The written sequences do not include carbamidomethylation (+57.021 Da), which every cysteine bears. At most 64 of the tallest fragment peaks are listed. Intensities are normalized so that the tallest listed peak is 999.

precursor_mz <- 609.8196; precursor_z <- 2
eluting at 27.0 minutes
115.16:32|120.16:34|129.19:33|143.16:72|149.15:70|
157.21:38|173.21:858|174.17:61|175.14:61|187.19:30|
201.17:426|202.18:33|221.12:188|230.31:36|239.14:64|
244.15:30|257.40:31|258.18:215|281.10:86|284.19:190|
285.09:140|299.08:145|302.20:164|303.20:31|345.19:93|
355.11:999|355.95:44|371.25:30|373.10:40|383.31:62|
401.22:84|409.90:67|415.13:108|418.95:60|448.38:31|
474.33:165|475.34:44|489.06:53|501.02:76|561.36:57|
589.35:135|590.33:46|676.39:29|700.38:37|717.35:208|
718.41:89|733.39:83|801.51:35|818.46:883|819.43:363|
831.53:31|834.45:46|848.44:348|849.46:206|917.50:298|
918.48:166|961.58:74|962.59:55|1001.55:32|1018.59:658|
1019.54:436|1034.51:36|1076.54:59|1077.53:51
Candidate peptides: {"SITVTQDEGIR": "99%"}
Chemical formula: C50H87N15O20
Protein match: 3-ketoacyl-CoA thiolase, peroxisomal (ACAA1, P09110)
Protein positions: 239-249
Organism: Homo sapiens
Observed mass: 1217.625 Da
Order not fixed by the main ion series: S1-I2, G9-I10
Fragment ions: y1 = 175.14, y3 = 345.19, y4 = 474.33, y5 = 589.35, y6 = 717.35, y7 = 818.46, y7^2+ = 409.90, y8 = 917.50, y9 = 1018.59, b2 = 201.17, b3 = 302.20, b4 = 401.22, y1-H2O = 157.21, y6-NH3 = 700.38, y9-NH3 = 1001.55, b3-H2O = 284.19, b4-H2O = 383.31, a2 = 173.21, y4 M+1 = 475.34, y5 M+1 = 590.33, y6 M+1 = 718.41, y7 M+1 = 819.43, y8 M+1 = 918.48, y9 M+1 = 1019.54

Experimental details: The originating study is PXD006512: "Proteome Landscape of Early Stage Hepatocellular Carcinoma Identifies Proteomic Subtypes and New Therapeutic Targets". The specimen is from Homo sapiens. The digestion used trypsin. Peptides were fragmented with HCD and the spectra were recorded on Orbitrap Fusion. Fragments were measured at unit resolution, so match them within 0.5 m/z.